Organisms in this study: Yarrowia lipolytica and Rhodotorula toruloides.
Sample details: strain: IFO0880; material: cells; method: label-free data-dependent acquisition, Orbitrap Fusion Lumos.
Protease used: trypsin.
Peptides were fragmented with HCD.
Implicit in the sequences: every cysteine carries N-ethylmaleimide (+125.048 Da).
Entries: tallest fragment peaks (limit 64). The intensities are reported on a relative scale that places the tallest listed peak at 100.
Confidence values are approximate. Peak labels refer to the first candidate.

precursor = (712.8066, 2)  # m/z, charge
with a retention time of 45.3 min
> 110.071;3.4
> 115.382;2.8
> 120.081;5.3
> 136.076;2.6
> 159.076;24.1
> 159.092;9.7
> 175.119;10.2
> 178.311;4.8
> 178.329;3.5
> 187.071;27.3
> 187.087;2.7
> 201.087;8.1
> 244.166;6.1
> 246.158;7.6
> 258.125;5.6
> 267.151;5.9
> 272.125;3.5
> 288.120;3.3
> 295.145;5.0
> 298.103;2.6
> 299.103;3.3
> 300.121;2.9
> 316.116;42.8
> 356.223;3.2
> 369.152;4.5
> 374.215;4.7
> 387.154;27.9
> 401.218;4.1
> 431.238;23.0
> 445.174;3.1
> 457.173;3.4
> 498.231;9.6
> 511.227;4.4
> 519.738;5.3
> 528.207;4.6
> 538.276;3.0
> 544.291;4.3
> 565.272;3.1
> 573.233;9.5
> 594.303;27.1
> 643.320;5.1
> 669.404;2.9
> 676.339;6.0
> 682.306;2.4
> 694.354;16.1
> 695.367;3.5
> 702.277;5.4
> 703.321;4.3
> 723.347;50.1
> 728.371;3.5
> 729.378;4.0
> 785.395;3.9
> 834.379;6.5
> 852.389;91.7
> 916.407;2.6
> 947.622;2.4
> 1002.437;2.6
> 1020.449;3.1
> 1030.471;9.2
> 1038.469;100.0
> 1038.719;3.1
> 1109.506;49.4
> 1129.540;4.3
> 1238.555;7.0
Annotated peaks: {"175.119": "y1+", "246.158": "y2+", "374.215": "y3+", "431.238": "y4+", "594.303": "y5+", "723.347": "y6+", "852.389": "y7+", "1038.469": "y8+", "519.738": "y8++", "1109.506": "y9+", "1238.555": "y10+", "187.071": "b2+", "316.116": "b3+", "387.154": "b4+", "573.233": "b5+", "702.277": "b6+", "834.379": "y7-H2O+", "511.227": "y8-NH3++", "298.103": "b3-H2O+", "159.076": "a2+", "288.120": "a3+", "201.087": "int AE", "258.125": "int AW", "272.125": "int AEA", "445.174": "int WEE", "136.076": "imm(Y)", "159.092": "imm(W)"}
Best hit: DAEAWEEYGQAR - secure, 99%
Elemental formula: C61H85N17O23
Calculated mass: 1423.6004 Da
Precursor error: -1.2 ppm
Matched intensity: 77%
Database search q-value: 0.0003
Precursor neutral mass: 1423.599 Da
Order not shown by the fragments: D1-A2